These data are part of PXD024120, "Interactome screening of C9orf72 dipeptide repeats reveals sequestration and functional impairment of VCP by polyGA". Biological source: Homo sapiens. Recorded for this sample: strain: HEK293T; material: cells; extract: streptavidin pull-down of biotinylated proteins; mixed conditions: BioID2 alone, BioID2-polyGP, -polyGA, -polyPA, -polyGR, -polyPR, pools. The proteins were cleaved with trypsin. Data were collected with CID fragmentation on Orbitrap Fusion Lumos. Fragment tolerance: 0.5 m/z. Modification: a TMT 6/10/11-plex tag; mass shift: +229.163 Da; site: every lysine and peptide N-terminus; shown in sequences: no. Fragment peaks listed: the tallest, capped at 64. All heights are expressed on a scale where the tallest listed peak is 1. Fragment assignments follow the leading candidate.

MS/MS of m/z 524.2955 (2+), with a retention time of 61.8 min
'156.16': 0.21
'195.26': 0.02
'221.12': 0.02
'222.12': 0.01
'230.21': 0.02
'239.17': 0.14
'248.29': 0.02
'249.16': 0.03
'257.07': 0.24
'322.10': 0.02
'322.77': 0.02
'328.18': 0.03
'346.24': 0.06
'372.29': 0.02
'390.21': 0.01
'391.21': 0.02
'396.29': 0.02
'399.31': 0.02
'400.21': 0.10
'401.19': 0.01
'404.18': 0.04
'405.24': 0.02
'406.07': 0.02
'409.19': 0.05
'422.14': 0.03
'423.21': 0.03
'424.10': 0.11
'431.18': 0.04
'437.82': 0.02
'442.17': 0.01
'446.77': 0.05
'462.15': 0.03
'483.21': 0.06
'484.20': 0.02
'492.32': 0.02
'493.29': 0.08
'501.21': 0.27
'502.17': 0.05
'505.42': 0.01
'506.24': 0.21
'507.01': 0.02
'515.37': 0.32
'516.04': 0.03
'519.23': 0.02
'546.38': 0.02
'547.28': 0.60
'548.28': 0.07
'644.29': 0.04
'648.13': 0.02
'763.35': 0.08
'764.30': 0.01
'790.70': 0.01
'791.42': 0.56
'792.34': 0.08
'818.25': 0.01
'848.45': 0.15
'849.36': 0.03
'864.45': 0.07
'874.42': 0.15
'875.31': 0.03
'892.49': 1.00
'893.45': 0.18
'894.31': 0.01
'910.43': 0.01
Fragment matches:
156.16 → y1 +H
257.07 → y2 +T
404.18 → y3 +F
501.21 → y4 +P
400.21 → b2 +GL
547.28 → b3 +F
644.29 → b4 +P
791.42 → b5 +F
892.49 → b6 +T
483.21 → y4-H2O
874.42 → b6-H2O
519.23 → a3
864.45 → a6
515.37 → parent-H2O^2+
401.19 → b2 iso1
484.20 → y4-H2O iso1
502.17 → y4 iso1
548.28 → b3 iso1
792.34 → b5 iso1
875.31 → b6-H2O iso1
893.45 → b6 iso1
Candidate: GLFPFTH
Probability correct: 0.99
Next best: none in contention
Molecular formula: C49[13C]4H75N10[15N]O11 | Calculated monoisotopic mass: 1046.5752 Da | Intensity explained: 72% | Bonds covered: 5 of 6 | Protein match: Crk-like protein (CRKL, P46109) | Position in protein: 284-290 | Organism: Homo sapiens | Observed mass: 1046.576 Da | Residues whose order the peaks leave open: G1-L2